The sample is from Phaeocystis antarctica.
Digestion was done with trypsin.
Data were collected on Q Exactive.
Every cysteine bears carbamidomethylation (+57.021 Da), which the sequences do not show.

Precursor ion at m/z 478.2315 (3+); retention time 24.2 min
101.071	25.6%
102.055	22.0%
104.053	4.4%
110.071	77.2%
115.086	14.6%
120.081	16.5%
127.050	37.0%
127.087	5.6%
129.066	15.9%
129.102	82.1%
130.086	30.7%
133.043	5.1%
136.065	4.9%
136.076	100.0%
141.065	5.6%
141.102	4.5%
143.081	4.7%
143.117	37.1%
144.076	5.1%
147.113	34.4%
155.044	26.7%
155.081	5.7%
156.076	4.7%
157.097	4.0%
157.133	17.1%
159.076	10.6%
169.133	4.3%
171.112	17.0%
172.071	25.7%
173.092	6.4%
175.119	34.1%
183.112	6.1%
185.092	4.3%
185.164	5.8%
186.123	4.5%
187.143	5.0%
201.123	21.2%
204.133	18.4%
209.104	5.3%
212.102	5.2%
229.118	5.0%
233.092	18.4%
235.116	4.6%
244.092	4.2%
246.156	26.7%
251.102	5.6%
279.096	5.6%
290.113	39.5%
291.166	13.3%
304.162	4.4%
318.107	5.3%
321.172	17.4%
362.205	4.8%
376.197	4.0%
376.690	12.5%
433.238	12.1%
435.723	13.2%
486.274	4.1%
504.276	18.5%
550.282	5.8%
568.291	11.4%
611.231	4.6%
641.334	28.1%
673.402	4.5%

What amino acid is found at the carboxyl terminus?
Lysine, i.e. K.

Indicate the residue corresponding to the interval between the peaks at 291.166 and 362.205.
The gap is 71.039, which matches alanine (A), residue mass 71.037.

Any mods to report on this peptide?
No modification to report.

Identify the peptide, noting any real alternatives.
* GNYDLTQHAAASGK	high, 99%

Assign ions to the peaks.
147.11: y1
204.13: y2
291.17: y3
362.21: y4
433.24: y5
504.28: y6
641.33: y7
321.17: y7++
435.72: y9++
172.07: b2
129.10: y1-H2O
130.09: y1-NH3
186.12: y2-H2O
173.09: y4-NH3++
376.20: y8-H2O++
376.69: y8-NH3++
155.04: b2-NH3
318.11: b3-NH3
144.08: a2
115.09: int(AA-CO)
141.07: int(AS-H2O)
143.08: int(AA)
159.08: int(AS)
201.12: int(DL-CO)
209.10: int(HA)
229.12: int(DL)
251.10: int(YD-CO)
279.10: int(YD)
101.07: imm(Q)
110.07: imm(H)
136.08: imm(Y)

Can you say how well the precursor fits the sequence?
With a calculated m/z of 478.2320, the error comes to -1.1 ppm.

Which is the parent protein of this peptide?
Aminoacyl-transfer RNA synthetases class-II family profile domain-containing protein (PANT1444_LOCUS19048, A0A7S0I0N9), residues 59 to 72.